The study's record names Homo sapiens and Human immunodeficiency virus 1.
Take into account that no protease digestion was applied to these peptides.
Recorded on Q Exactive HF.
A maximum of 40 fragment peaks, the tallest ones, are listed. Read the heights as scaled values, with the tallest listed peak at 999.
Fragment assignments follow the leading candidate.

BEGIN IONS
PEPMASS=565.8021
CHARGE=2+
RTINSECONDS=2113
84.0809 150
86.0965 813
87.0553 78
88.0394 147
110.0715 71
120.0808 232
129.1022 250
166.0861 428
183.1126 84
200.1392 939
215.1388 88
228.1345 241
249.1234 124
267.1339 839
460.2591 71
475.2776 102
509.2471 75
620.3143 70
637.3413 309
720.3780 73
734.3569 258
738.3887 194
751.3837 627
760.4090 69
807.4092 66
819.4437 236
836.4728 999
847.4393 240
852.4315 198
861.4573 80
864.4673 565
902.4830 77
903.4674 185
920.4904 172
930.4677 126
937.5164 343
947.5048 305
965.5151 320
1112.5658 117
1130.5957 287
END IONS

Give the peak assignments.
836.4728 = a8+, 200.1392 = a2+, 267.1339 = y2+, 86.0965 = imm(L/I), 751.3837 = b7+, 864.4673 = b8+, 166.0861 = y1+, 937.5164 = a9+, 965.5151 = b9+, 637.3413 = b6+, 947.5048 = b9-H2O+, 1130.5957 = prec+, 734.3569 = b7-NH3+, 228.1345 = b2+, 847.4393 = b8-NH3+, 120.0808 = imm(F), 903.4674 = y8+, 84.0809 = imm(K-NH3), 249.1234 = y2-H2O+, 475.2776 = b4-H2O+, 215.1388 = int(IT), 87.0553 = a1+, 110.0715 = imm(H), 620.3143 = b6-NH3+

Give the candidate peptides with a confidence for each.
NIKHSGNITF (prob. 0.99)

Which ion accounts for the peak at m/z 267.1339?
At m/z 267.1339 the ion is y2+, which denotes the last 2 residues (TF), charge 1+.

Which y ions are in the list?
y1, y2 and y8.